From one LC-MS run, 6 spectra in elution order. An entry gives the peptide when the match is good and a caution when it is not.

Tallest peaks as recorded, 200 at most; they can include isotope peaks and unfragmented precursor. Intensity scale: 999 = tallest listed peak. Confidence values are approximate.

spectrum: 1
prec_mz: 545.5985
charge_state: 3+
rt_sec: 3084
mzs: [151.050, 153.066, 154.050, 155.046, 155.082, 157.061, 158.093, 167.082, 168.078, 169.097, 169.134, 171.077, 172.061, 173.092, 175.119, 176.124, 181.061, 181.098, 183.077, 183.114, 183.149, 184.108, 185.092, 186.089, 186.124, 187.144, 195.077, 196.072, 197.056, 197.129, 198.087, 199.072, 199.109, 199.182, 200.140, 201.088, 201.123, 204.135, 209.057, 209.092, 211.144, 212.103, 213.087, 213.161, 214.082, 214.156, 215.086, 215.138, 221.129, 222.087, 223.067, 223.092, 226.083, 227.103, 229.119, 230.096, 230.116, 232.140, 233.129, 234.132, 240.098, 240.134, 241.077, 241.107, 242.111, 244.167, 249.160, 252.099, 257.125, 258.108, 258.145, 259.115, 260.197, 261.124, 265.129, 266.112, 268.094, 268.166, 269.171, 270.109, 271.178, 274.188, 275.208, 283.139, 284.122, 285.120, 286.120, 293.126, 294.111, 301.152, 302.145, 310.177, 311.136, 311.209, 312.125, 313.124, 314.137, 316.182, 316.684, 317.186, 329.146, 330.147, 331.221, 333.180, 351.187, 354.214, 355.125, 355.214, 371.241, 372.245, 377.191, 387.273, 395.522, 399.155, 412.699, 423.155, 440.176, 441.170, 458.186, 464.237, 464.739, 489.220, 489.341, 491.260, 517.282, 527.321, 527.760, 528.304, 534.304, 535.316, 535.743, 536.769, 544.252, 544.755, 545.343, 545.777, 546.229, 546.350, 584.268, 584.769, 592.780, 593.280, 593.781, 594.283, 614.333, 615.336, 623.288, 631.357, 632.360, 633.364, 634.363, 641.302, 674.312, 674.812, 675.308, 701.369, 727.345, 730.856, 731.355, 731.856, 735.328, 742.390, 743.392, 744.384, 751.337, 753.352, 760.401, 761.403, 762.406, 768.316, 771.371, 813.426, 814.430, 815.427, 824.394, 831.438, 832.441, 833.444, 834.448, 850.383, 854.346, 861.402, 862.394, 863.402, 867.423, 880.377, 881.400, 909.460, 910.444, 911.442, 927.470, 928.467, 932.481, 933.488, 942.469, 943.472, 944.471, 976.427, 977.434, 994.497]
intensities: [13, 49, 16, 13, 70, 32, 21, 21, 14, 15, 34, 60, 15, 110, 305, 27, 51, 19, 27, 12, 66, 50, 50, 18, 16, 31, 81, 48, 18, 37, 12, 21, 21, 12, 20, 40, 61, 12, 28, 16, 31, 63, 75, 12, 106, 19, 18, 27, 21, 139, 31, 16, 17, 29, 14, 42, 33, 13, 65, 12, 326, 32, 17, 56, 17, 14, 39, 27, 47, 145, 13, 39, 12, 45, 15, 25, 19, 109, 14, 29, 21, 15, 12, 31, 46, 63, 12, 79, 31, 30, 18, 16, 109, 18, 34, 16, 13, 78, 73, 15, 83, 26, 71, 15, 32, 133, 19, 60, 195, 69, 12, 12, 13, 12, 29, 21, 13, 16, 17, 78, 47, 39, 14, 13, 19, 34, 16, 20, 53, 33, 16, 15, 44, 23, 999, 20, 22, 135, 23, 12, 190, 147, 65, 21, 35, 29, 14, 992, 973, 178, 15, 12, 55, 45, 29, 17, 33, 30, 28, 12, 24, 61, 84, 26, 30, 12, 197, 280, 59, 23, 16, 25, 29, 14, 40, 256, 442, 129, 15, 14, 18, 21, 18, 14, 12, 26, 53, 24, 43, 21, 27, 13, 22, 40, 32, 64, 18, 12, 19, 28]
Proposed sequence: ATLYPC(cam)PESPADRR as its M+2 isotope 99%
Order not shown by the fragments: A1-T2, P5-C6, P7-E8, A11-D12
Identified fragments: 155.082 = b2-H2O, 158.093 = y1-NH3, 173.092 = b2, 175.119 = y1, 176.124 = y1 iso1, 268.166 = b3-H2O, 269.171 = b3-H2O iso1, 331.221 = y2, 351.187 = y6(2+), 464.237 = y8(2+), 464.739 = y8(2+) iso1, 517.282 = y4, 535.743 = y9-NH3(2+), 584.268 = y10-NH3(2+), 584.769 = y10-NH3(2+) iso1, 592.780 = y10(2+), 593.280 = y10(2+) iso1, 593.781 = y10(2+) iso2, 594.283 = y10(2+) iso3, 614.333 = y5, 615.336 = y5 iso1, 674.312 = y11(2+), 674.812 = y11(2+) iso1, 675.308 = y11(2+) iso2, 701.369 = y6, 730.856 = y12(2+), 731.355 = y12(2+) iso1, 731.856 = y12(2+) iso2, 909.460 = y8-H2O, 910.444 = y8-NH3, 911.442 = y8-NH3 iso1, 927.470 = y8, 928.467 = y8 iso1

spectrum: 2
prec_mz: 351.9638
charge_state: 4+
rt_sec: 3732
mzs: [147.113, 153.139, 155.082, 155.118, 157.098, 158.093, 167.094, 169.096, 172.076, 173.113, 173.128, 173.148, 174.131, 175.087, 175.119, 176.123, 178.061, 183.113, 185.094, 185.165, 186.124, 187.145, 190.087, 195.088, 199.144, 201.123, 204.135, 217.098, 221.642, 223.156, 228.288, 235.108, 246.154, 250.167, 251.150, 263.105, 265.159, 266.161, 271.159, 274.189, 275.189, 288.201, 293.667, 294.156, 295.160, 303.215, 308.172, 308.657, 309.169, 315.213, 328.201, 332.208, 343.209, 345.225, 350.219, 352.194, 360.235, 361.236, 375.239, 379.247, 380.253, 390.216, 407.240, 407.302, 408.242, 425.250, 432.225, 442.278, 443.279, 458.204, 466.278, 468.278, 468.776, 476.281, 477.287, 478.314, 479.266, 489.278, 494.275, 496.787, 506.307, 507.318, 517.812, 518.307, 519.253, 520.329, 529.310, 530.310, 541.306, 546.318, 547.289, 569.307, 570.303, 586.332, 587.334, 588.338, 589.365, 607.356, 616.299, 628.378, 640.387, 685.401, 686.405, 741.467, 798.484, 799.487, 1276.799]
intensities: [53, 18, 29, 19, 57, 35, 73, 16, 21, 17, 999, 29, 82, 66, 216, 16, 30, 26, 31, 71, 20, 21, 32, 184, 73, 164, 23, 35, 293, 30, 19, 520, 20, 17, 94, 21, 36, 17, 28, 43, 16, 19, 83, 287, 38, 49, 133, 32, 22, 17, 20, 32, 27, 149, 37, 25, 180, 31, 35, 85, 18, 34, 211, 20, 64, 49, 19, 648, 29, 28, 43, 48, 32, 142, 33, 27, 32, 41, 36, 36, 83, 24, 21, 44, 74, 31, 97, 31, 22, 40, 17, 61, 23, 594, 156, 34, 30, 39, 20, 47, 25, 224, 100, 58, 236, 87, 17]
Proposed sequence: LSIVGHLVPEK(cam)R 70%
Identified fragments: 158.093 = y1-NH3, 173.128 = a2, 174.131 = a2 iso1, 175.119 = y1, 176.123 = y1 iso1, 183.113 = b2-H2O, 201.123 = b2, 293.667 = y4(2+), 294.156 = internal VGH, 295.160 = internal VGH iso1, 308.172 = internal GHL, 350.219 = internal HLV, 360.235 = y2, 361.236 = y2 iso1, 407.240 = internal IVGH, 408.242 = internal IVGH iso1, 468.278 = y7(2+), 468.776 = y7(2+) iso1, 489.278 = y3, 496.787 = y8(2+), 546.318 = y9(2+), 569.307 = y4-NH3, 586.332 = y4, 587.334 = y4 iso1, 588.338 = y4 iso2, 607.356 = b6, 685.401 = y5, 686.405 = y5 iso1, 798.484 = y6, 799.487 = y6 iso1

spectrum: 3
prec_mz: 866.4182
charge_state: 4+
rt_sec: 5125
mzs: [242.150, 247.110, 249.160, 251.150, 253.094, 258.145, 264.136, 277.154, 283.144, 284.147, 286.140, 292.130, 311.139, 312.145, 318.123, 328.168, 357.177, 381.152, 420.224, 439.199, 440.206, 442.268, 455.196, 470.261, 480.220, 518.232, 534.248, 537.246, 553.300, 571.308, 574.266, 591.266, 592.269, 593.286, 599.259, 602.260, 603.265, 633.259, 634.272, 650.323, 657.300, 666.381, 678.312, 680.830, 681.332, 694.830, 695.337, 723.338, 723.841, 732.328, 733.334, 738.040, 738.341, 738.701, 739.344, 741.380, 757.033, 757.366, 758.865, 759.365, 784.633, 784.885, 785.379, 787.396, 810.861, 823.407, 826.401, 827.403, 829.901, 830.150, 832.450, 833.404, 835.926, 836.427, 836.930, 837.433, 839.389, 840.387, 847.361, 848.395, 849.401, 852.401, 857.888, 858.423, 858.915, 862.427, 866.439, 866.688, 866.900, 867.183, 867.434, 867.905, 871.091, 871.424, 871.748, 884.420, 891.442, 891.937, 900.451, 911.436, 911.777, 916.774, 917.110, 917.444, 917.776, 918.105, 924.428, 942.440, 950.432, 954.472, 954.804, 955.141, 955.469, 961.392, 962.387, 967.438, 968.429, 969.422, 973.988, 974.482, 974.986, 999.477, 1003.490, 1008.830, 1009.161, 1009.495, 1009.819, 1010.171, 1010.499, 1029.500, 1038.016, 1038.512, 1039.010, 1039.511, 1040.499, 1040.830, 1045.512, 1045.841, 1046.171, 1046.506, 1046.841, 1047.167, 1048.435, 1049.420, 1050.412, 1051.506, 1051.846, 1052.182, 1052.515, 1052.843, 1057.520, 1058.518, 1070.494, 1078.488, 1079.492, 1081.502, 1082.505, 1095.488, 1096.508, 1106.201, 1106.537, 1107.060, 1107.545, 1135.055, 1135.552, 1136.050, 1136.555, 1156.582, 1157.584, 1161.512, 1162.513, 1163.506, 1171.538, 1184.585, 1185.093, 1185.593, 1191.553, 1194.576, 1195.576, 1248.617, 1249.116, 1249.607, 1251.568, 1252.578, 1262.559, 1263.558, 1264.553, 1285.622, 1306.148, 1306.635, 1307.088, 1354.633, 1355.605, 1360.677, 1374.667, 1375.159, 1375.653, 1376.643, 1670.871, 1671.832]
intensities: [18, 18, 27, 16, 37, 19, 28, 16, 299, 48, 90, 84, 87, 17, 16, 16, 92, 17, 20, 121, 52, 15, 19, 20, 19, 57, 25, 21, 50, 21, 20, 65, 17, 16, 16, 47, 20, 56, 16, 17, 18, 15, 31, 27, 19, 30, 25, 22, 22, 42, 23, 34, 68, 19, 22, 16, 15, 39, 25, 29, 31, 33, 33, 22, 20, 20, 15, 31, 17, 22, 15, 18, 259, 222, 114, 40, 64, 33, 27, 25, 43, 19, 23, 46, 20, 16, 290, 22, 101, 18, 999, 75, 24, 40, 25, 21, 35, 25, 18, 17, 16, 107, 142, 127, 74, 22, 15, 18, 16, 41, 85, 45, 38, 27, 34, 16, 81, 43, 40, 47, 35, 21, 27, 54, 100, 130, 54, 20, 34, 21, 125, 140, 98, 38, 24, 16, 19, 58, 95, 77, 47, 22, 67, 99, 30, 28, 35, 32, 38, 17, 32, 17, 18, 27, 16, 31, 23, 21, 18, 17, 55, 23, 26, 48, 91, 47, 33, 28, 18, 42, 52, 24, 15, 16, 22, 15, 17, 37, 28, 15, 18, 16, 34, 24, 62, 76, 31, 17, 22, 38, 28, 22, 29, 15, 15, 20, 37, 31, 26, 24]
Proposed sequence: FYQYIHDQVGHGAFEPGK(cam)HLIETFGGAAC(cam)R 45%; or FYQYIHDQVGHGAFEPGKH(cam)LIETFGGAAC(cam)R 30%
Same sequence; the site is what is uncertain.
Identified fragments for the first candidate: 249.160 = internal YI-CO, 251.150 = internal IH, 253.094 = internal HD, 264.136 = internal YQ-CO, 277.154 = internal YI, 283.144 = a2, 284.147 = a2 iso1, 292.130 = internal YQ, 311.139 = b2, 312.145 = b2 iso1, 318.123 = y2-NH3, 381.152 = internal HDQ, 439.199 = b3, 440.206 = b3 iso1, 455.196 = internal YQY, 480.220 = internal HDQV, 534.248 = y5, 574.266 = a4, 591.266 = y6, 592.269 = y6 iso1, 602.260 = b4, 603.265 = b4 iso1, 694.830 = b11(2+), 695.337 = b11(2+) iso1, 723.338 = b12(2+), 723.841 = b12(2+) iso1, 738.040 = y20(3+), 738.341 = y7, 739.344 = y7 iso1, 757.033 = b19(3+), 757.366 = b19(3+) iso1, 758.865 = b13(2+), 759.365 = b13(2+) iso1, 787.396 = y14(2+), 827.403 = y15-NH3(2+), 835.926 = y15(2+), 836.427 = y15(2+) iso1, 836.930 = y15(2+) iso2, 837.433 = y15(2+) iso3, 839.389 = y8, 840.387 = y8 iso1, 852.401 = b6, 871.091 = y24(3+), 871.424 = y24(3+) iso1, 891.442 = y16-H2O(2+), 891.937 = y16-H2O(2+) iso1, 900.451 = y16(2+), 916.774 = y25(3+), 917.110 = y25(3+) iso1, 917.444 = y25(3+) iso2, 917.776 = y25(3+) iso3, 950.432 = y9-H2O, 954.472 = y26(3+), 954.804 = y26(3+) iso1, 955.141 = y26(3+) iso2, 955.469 = y26(3+) iso3, 967.438 = b7, 968.429 = y9, 973.988 = y17(2+), 974.482 = y17(2+) iso1, 974.986 = y17(2+) iso2, 1008.830 = y27(3+), 1009.161 = y27(3+) iso1, 1009.495 = y27(3+) iso2, 1029.500 = y19-NH3(2+), 1038.016 = y19(2+), 1038.512 = y19(2+) iso1, 1039.010 = y19(2+) iso2, 1039.511 = y19(2+) iso3, 1051.506 = y28(3+), 1051.846 = y28(3+) iso1, 1052.182 = y28(3+) iso2, 1052.515 = y28(3+) iso3, 1057.520 = b18-H2O(2+), 1078.488 = b8-NH3, 1079.492 = b8-NH3 iso1, 1081.502 = y10, 1082.505 = y10 iso1, 1095.488 = b8, 1106.537 = y20(2+), 1135.055 = y21(2+), 1135.552 = y21(2+) iso1, 1136.050 = y21(2+) iso2, 1136.555 = y21(2+) iso3, 1184.585 = y22(2+), 1185.093 = y22(2+) iso1, 1185.593 = y22(2+) iso2, 1194.576 = b9, 1195.576 = b9 iso1, 1248.617 = y23(2+), 1249.116 = y23(2+) iso1, 1249.607 = y23(2+) iso2, 1251.568 = b10, 1252.578 = b10 iso1, 1306.148 = y24(2+), 1354.633 = b23-NH3(2+), 1374.667 = y25(2+), 1375.159 = y25(2+) iso1, 1375.653 = y25(2+) iso2, 1670.871 = y15

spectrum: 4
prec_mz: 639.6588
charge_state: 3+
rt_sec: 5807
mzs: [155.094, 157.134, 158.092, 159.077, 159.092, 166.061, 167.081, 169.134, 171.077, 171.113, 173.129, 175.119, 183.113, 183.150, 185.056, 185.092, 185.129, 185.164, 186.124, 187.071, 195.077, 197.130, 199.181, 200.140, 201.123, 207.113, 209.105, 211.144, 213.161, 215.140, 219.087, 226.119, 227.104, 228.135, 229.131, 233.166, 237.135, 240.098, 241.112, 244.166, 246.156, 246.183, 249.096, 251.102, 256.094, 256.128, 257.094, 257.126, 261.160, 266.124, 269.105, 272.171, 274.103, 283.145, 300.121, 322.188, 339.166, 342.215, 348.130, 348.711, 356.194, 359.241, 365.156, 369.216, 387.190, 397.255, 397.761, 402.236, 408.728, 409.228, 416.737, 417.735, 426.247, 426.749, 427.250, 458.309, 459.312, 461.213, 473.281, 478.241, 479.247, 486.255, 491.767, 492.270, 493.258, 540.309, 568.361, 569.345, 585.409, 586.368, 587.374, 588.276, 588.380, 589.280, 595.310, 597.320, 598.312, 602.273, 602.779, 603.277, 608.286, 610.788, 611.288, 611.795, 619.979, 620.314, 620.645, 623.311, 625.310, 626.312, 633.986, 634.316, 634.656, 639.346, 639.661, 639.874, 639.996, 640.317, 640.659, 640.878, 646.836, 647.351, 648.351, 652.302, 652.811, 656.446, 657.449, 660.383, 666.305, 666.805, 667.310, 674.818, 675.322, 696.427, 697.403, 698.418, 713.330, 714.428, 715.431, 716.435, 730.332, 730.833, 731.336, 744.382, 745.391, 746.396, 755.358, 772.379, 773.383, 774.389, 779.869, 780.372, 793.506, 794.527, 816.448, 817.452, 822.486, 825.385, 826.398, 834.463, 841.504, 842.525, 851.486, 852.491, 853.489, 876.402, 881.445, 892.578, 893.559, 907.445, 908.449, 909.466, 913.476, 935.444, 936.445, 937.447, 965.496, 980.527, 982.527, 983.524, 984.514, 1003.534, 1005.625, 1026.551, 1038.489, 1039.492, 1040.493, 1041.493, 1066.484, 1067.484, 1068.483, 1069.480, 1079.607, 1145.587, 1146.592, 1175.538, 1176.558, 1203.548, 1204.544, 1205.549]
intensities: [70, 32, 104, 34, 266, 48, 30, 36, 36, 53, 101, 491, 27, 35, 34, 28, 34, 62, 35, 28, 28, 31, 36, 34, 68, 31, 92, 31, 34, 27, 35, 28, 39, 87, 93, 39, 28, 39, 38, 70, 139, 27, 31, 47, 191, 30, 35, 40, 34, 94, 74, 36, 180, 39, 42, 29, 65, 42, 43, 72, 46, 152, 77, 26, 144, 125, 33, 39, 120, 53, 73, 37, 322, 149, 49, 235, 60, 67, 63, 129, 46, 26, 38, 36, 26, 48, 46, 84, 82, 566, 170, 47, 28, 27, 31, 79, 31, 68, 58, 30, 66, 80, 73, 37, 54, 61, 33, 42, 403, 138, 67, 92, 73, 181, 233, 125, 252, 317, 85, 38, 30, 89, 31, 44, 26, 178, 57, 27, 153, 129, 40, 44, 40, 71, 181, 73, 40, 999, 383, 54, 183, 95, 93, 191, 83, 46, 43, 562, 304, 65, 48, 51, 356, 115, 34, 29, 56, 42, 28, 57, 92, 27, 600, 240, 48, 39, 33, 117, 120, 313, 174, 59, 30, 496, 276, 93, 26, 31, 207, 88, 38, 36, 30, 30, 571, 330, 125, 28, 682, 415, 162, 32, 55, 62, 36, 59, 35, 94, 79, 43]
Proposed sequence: RGELFFYMHQQVIAR + a sodium ion in place of a proton (+21.982 Da) (site open) 90%
Identified fragments: 157.134 = internal IA-CO, 158.092 = y1-NH3, 175.119 = y1, 185.129 = internal IA, 185.164 = internal VI-CO, 200.140 = internal QV-CO, 213.161 = internal VI, 228.135 = internal QV, 229.131 = y2-NH3, 233.166 = internal LF-CO, 241.112 = internal MH-CO, 246.156 = y2, 257.126 = internal QQ, 261.160 = internal LF, 266.124 = internal HQ, 269.105 = internal MH, 342.215 = y3-NH3, 348.130 = b3-NH3, 356.194 = internal QQV, 359.241 = y3, 365.156 = b3, 417.735 = y7-NH3(2+), 426.247 = y7(2+), 426.749 = y7(2+) iso1, 427.250 = y7(2+) iso2, 458.309 = y4, 459.312 = y4 iso1, 461.213 = b4-NH3, 478.241 = b4, 479.247 = b4 iso1, 491.767 = y8(2+), 492.270 = y8(2+) iso1, 569.345 = y5-NH3, 586.368 = y5, 587.374 = y5 iso1, 588.380 = y5 iso2, 602.273 = b9(2+), 602.779 = b9(2+) iso1, 603.277 = b9(2+) iso2, 608.286 = b5-NH3, 625.310 = b5, 626.312 = b5 iso1, 633.986 = precursor-NH3(3+), 634.316 = precursor-NH3(3+) iso1, 634.656 = precursor-NH3(3+) iso2, 639.661 = precursor(3+), 639.996 = precursor(3+) iso1, 646.836 = y10(2+), 666.305 = b10(2+), 666.805 = b10(2+) iso1, 667.310 = b10(2+) iso2, 697.403 = y6-NH3, 714.428 = y6, 715.431 = y6 iso1, 716.435 = y6 iso2, 730.332 = b11(2+), 730.833 = b11(2+) iso1, 731.336 = b11(2+) iso2, 744.382 = a6, 745.391 = a6 iso1, 746.396 = a6 iso2, 755.358 = b6-NH3, 772.379 = b6, 773.383 = b6 iso1, 774.389 = b6 iso2, 779.869 = b12(2+), 780.372 = b12(2+) iso1, 834.463 = y7-NH3, 851.486 = y7, 852.491 = y7 iso1, 853.489 = y7 iso2, 907.445 = a7, 908.449 = a7 iso1, 935.444 = b7, 936.445 = b7 iso1, 937.447 = b7 iso2, 965.496 = y8-NH3, 982.527 = y8, 983.524 = y8 iso1, 1038.489 = a8, 1039.492 = a8 iso1, 1040.493 = a8 iso2, 1041.493 = a8 iso3, 1066.484 = b8, 1067.484 = b8 iso1, 1068.483 = b8 iso2, 1069.480 = b8 iso3, 1145.587 = y9, 1146.592 = y9 iso1, 1175.538 = a9, 1203.548 = b9, 1204.544 = b9 iso1, 1205.549 = b9 iso2

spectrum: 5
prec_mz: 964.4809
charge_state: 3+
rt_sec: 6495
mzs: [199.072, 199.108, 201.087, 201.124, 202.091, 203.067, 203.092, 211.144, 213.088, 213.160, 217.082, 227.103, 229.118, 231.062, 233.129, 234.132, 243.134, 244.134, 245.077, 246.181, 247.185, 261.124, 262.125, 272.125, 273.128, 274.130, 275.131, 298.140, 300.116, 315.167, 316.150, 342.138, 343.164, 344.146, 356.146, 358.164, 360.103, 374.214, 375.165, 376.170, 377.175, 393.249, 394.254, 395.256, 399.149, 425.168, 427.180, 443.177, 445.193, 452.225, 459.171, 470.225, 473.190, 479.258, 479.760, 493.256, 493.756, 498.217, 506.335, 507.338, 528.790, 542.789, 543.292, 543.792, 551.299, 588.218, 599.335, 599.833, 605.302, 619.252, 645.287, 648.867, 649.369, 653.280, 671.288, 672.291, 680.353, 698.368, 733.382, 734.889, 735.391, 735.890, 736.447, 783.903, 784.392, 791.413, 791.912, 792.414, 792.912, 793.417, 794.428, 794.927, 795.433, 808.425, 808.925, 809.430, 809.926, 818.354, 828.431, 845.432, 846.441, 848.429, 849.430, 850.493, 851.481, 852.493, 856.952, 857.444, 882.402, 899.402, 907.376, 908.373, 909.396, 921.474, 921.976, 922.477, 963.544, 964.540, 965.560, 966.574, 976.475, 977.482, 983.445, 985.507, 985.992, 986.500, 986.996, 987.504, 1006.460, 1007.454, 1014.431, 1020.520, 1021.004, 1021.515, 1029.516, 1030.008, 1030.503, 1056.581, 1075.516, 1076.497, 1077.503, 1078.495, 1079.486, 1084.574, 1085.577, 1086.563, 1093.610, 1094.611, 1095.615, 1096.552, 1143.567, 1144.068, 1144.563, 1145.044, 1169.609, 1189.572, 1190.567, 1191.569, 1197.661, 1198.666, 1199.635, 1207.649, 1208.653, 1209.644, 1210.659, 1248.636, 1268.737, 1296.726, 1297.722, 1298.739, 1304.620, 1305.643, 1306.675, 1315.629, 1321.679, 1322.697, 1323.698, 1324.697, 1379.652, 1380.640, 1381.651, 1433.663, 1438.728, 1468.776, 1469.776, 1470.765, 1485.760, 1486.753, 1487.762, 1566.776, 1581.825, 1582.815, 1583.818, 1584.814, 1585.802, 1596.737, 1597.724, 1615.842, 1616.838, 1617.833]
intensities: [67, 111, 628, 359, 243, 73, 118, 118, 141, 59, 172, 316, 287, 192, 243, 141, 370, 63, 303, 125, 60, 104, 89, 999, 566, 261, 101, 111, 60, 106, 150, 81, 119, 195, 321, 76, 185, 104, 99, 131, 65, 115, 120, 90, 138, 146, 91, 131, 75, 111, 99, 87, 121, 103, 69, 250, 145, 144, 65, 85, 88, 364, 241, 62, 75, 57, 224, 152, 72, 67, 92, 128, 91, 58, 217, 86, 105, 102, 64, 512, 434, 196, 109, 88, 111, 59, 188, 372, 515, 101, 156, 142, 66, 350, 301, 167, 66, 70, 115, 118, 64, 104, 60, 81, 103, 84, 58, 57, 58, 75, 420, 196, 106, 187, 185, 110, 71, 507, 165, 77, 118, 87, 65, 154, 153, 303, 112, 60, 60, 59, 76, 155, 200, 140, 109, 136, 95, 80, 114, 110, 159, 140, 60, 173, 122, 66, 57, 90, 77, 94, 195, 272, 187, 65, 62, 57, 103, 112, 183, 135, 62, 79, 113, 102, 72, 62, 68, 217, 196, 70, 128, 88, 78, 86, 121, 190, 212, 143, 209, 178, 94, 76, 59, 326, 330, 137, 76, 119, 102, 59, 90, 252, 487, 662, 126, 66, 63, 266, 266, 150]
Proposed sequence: YGGFVRPAHVIVGDFPKESLDLDDEI as its M+3 isotope 90%
Order not shown by the fragments: Y1-R6, P7-A8, G13-D14, K17-L22, D24-I26
Identified fragments: 243.134 = y2-H2O, 272.125 = internal VGD, 298.140 = internal SLD-H2O, 316.150 = internal SLD, 344.146 = internal DLD, 358.164 = y3-H2O, 360.103 = internal DDE, 376.170 = y3, 377.175 = y3 iso1, 445.193 = internal ESLD, 459.171 = internal DLDD, 473.190 = y4-H2O, 493.256 = b9(2+), 493.756 = b9(2+) iso1, 542.789 = b10(2+), 543.292 = b10(2+) iso1, 543.792 = b10(2+) iso2, 599.335 = b11(2+), 599.833 = b11(2+) iso1, 648.867 = b12(2+), 649.369 = b12(2+) iso1, 680.353 = b6, 734.889 = b14(2+), 735.391 = b14(2+) iso1, 735.890 = b14(2+) iso2, 808.425 = b15(2+), 808.925 = b15(2+) iso1, 809.430 = b15(2+) iso2, 809.926 = b15(2+) iso3, 856.952 = b16(2+), 985.507 = b9, 1020.520 = b19-NH3(2+), 1021.004 = y18(2+), 1056.581 = a10, 1084.574 = b10, 1085.577 = b10 iso1, 1096.552 = y20-NH3(2+), 1197.661 = b11, 1198.666 = b11 iso1, 1199.635 = b22(2+), 1248.636 = b23-NH3(2+), 1268.737 = a12, 1296.726 = b12, 1297.722 = b12 iso1, 1468.776 = b14, 1469.776 = b14 iso1, 1615.842 = b15, 1616.838 = b15 iso1, 1617.833 = b15 iso2

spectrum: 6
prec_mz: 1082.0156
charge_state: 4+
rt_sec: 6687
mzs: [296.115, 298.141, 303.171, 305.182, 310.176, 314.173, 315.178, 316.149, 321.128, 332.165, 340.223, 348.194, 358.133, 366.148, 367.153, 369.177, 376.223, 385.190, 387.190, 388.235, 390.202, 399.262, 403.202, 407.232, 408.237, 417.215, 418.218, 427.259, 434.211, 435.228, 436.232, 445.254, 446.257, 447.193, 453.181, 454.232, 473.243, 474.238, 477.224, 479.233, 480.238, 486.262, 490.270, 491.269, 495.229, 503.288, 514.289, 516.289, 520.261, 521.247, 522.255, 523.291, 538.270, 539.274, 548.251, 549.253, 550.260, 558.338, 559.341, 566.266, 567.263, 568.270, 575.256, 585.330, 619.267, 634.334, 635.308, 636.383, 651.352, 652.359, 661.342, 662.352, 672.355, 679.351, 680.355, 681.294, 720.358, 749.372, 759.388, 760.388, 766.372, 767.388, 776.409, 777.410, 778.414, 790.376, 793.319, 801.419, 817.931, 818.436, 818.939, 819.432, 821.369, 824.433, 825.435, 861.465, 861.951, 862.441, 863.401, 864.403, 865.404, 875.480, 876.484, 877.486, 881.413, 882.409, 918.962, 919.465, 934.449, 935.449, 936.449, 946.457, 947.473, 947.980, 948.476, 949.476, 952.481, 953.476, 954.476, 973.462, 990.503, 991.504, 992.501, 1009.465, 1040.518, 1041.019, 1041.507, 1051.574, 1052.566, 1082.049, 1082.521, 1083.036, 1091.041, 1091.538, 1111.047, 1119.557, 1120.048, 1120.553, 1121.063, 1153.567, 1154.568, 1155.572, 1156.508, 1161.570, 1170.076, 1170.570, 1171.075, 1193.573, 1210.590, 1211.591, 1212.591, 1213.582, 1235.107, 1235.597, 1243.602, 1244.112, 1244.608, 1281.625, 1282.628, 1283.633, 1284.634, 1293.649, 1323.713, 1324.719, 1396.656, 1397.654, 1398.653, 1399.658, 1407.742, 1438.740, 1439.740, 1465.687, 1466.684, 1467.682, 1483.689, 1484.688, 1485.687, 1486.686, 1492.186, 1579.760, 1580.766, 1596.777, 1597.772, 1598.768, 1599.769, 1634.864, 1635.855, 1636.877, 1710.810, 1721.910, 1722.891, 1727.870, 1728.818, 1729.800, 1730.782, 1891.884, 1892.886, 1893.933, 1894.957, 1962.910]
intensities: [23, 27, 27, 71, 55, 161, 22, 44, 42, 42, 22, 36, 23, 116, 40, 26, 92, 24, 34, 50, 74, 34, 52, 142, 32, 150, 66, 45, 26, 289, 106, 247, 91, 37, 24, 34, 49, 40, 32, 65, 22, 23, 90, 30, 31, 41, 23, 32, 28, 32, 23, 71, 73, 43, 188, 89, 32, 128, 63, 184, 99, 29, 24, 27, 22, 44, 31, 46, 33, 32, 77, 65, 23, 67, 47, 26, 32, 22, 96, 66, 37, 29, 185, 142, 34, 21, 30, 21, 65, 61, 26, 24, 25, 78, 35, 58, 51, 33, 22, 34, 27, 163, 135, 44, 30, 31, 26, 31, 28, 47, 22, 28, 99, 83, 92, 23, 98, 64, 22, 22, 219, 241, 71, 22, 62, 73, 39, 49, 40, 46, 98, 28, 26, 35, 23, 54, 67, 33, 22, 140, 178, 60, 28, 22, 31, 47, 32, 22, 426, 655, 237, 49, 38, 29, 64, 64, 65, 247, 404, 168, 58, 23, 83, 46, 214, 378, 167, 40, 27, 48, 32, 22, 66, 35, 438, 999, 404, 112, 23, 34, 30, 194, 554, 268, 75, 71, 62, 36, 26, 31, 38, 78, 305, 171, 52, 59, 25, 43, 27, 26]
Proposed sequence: VVDLSASFEGSQDQNYVFTGTWGDSPVDSK(cam)VQGMLFAGTK 40%
Identified fragments: 305.182 = y3, 310.176 = y6-NH3(2+), 314.173 = b3, 315.178 = b3 iso1, 376.223 = y4, 399.262 = a4, 427.259 = b4, 514.289 = b5, 523.291 = y5, 585.330 = b6, 636.383 = y6, 672.355 = b7, 801.419 = b8-H2O, 817.931 = y15(2+), 818.436 = y15(2+) iso1, 818.939 = y15(2+) iso2, 824.433 = y8, 825.435 = y8 iso1, 861.465 = y16(2+), 862.441 = y24(3+), 918.962 = y17(2+), 919.465 = y17(2+) iso1, 935.449 = y9-NH3, 936.449 = y9-NH3 iso1, 947.473 = y18(2+), 947.980 = y18(2+) iso1, 948.476 = y18(2+) iso2, 952.481 = y9, 1040.518 = y19(2+), 1041.019 = y19(2+) iso1, 1051.574 = y10, 1091.041 = y20(2+), 1091.538 = y20(2+) iso1, 1111.047 = y21-NH3(2+), 1119.557 = y21(2+), 1161.570 = y22-NH3(2+), 1170.076 = y22(2+), 1170.570 = y22(2+) iso1, 1171.075 = y22(2+) iso2, 1235.107 = y23-NH3(2+), 1243.602 = y23(2+), 1244.112 = y23(2+) iso1, 1244.608 = y23(2+) iso2, 1323.713 = y12, 1324.719 = y12 iso1, 1438.740 = y13, 1439.740 = y13 iso1, 1634.864 = y15, 1635.855 = y15 iso1, 1721.910 = y16, 1893.933 = y18

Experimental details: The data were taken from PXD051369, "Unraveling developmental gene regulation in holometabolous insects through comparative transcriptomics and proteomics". Sample origin: Bombyx mori. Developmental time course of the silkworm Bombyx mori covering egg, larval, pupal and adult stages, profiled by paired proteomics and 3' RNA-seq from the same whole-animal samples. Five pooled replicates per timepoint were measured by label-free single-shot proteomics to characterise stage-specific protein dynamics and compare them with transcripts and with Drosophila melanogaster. Sample details: material: whole animal; time: egg, freshly laid (white); stage: egg. Proteolysis: trypsin. Note that the data were acquired on Orbitrap Exploris 480 with HCD fragmentation.